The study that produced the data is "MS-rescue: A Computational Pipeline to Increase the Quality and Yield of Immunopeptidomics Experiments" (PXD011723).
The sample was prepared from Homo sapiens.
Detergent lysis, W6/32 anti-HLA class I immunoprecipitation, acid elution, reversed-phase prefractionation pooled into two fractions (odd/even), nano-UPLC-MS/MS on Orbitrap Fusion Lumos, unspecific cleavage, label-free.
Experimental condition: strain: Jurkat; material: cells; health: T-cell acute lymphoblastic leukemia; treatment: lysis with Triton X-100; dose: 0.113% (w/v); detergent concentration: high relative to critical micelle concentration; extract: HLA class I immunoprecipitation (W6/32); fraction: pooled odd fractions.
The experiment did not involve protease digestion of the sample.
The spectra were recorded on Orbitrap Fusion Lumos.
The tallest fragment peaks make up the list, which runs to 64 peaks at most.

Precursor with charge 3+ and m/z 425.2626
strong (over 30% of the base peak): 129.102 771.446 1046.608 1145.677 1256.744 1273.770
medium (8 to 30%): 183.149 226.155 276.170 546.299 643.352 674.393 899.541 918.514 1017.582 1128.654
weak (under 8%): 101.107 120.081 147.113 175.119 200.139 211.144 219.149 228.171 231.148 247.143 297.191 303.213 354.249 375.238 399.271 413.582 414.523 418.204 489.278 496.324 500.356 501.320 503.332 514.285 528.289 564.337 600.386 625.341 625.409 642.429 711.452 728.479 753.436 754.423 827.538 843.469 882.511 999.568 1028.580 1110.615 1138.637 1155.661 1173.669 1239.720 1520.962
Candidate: KVFKPKGADRK, probability 99%
Mods: none
Formula: C58H100N18O14
Precursor error: -0.5 ppm
Intensity explained: 76%
Backbone bonds with an ion: 9 of 10
Precursor neutral mass: 1272.766 Da
Stretches of unproven order: A8-D9
Marked peaks: 147.113 is y1, 303.213 is y2, 489.278 is y4, 546.299 is y5, 674.393 is y6, 771.446 is y7, 899.541 is y8, 1046.608 is y9, 1145.677 is y10, 228.171 is b2, 375.238 is b3, 503.332 is b4, 600.386 is b5, 728.479 is b6, 564.337 is b10++, 129.102 is y1-H2O, 528.289 is y5-H2O, 753.436 is y7-H2O, 754.423 is y7-NH3, 882.511 is y8-NH3, 1128.654 is y10-NH3, 211.144 is b2-NH3, 711.452 is b6-NH3, 101.107 is a1, 1273.770 is p, 219.149 is int VF-CO, 226.155 is int KP, 247.143 is int VF, 276.170 is int FK, 354.249 is int KPK, 501.320 is int FKPK, 625.341 is int PKGADR, 120.081 is Imm-F